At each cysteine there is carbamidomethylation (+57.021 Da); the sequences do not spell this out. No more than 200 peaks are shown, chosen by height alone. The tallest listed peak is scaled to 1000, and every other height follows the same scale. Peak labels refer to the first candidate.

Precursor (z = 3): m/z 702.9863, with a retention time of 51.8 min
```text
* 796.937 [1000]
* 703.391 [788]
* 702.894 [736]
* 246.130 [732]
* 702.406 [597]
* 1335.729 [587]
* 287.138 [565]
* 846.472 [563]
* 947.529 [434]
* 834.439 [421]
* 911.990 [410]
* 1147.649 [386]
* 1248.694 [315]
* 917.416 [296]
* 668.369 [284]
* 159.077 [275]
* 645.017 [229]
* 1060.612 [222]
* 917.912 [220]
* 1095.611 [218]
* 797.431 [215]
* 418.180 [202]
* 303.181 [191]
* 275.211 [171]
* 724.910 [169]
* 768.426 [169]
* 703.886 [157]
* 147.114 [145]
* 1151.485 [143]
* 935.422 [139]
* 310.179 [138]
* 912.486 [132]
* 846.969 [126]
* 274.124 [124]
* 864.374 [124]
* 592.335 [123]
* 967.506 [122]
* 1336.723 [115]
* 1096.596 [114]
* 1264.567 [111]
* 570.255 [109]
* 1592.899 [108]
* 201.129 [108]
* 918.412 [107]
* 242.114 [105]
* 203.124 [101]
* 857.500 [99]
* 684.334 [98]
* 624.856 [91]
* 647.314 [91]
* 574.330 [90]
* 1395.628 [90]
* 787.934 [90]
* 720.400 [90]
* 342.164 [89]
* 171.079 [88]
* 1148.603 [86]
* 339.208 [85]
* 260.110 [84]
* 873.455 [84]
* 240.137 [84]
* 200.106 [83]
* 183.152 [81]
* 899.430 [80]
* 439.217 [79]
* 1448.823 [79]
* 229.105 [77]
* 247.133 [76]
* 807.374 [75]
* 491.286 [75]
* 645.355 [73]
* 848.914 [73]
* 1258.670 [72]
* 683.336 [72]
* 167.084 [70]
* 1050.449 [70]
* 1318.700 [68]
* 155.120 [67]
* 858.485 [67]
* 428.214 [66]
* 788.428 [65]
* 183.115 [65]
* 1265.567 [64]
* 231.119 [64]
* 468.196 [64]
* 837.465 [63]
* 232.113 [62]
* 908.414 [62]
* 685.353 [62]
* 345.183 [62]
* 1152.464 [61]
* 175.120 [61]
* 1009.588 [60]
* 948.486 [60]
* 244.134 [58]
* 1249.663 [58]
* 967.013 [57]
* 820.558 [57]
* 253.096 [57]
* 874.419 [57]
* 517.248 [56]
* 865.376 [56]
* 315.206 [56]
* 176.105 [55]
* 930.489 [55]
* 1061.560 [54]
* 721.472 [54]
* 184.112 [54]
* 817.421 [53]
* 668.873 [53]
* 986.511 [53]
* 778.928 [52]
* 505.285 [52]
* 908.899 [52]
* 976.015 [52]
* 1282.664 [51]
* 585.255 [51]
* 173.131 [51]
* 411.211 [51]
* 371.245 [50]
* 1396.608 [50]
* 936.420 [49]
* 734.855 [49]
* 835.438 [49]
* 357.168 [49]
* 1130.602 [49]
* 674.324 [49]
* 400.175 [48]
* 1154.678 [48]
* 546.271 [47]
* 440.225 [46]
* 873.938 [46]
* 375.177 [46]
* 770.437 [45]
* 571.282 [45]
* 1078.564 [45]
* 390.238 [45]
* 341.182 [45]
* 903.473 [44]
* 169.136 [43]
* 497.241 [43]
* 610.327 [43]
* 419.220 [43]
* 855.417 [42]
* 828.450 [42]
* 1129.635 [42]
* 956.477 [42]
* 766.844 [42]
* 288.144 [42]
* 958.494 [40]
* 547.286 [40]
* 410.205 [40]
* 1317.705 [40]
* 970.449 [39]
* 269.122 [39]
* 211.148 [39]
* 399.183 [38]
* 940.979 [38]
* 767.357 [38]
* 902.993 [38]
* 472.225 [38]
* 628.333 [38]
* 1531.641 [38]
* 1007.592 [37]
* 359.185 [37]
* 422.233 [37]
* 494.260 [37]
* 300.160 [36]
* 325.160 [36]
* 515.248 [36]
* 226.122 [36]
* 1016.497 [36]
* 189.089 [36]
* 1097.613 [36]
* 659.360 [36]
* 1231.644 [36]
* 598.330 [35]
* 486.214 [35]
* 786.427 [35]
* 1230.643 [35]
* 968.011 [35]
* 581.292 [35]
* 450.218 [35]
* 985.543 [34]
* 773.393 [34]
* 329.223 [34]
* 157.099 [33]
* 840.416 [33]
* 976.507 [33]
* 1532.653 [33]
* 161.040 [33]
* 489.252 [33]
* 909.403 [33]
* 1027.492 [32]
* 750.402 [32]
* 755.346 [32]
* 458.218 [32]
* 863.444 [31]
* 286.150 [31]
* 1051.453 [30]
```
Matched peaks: y1 +R at 175.120, y2 +Q at 303.181, y4 +QD at 546.271, y5 +T at 647.314, y7 +GC at 864.374, y10 +TDA at 1151.485, y11 +L at 1264.567, y13^2 +HM at 766.844, y16^2 +PGF at 917.416, b2 +CL at 274.124, y2-NH3 at 286.150, y16-H2O^2 at 908.414, y16-NH3^2 at 908.899, a2 at 246.130, a2 M+1 at 247.133, y7 M+1 at 865.376, y16-NH3^2 M+1 at 909.403, y16^2 M+1 at 917.912, y16^2 M+2 at 918.412, y11 M+1 at 1265.567
Sequence: CLPGFHMLTDAGCTQDQR
Confidence: high
Mods: only the fixed ones | Formula: C86H135N27O29S3 | Precursor error: +13.7 ppm | Matched intensity: 13% | Backbone bonds with an ion: 9 of 17 | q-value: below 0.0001 | From protein: Laminin subunit gamma-2 (LAMC2, Q13753) | Neutral mass: 2105.937 Da

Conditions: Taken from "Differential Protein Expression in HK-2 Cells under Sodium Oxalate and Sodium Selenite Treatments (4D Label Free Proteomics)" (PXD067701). Species: Homo sapiens. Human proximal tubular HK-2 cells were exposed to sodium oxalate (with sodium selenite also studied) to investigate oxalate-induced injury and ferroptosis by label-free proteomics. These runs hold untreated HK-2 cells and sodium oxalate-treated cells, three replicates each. Proteolysis: trypsin. Which instrument and fragmentation? Q Exactive and HCD.